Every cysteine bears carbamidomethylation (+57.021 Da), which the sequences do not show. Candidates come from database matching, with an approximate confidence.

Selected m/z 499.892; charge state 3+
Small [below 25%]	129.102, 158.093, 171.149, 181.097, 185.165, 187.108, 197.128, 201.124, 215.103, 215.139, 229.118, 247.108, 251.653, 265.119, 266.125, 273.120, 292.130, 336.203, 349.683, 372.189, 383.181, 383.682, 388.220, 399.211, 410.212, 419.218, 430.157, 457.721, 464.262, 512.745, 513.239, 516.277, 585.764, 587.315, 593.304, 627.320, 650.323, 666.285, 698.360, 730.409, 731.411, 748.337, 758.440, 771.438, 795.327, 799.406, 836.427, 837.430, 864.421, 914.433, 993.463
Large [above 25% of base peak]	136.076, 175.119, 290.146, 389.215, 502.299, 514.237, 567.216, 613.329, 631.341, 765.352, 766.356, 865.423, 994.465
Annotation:
| m/z | ion |
|---|---|
| 175.12 | y1 |
| 399.21 | y3 |
| 514.24 | y4 |
| 627.32 | y5 |
| 698.36 | y6 |
| 349.68 | y6(2+) |
| 799.41 | y7 |
| 914.43 | y8 |
| 457.72 | y8(2+) |
| 158.09 | y1-17 |
| 512.75 | y9-18(2+) |
| 513.24 | y9-17(2+) |
| 265.12 | a2 |
| 136.08 | Imm-Y |
Candidate: EYYQDTALDSHR
Confidence in the match: 99%
Modified residues: none
Monoisotopic mass: 1496.6532 Da
Intensity explained: 23%
Cleavages seen: 7 of 11
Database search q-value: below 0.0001
Observed mass: 1496.654 Da
Likely also present: VVHQEGDVEIVDR (3+), giving y2 290.15, b3 336.20, y3 389.22, b4 464.26, y4 502.30, b5 593.30, y5 631.34, b6 650.32, y6 730.41, b7 765.35, b8 864.42, b9 993.46

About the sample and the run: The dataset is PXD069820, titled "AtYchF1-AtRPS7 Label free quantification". Origin (species): Arabidopsis thaliana. Total protein from 11-day-old whole seedlings, chloroform-methanol precipitation, urea lysis, DTT/iodoacetamide, overnight tryptic digestion, C18 desalting; label-free LC-MS/MS on an Orbitrap Fusion Lumos. The sample: material: whole seedlings; time: 11 days old. Digested with trypsin. Instrument = Orbitrap Fusion Lumos; fragmentation = HCD.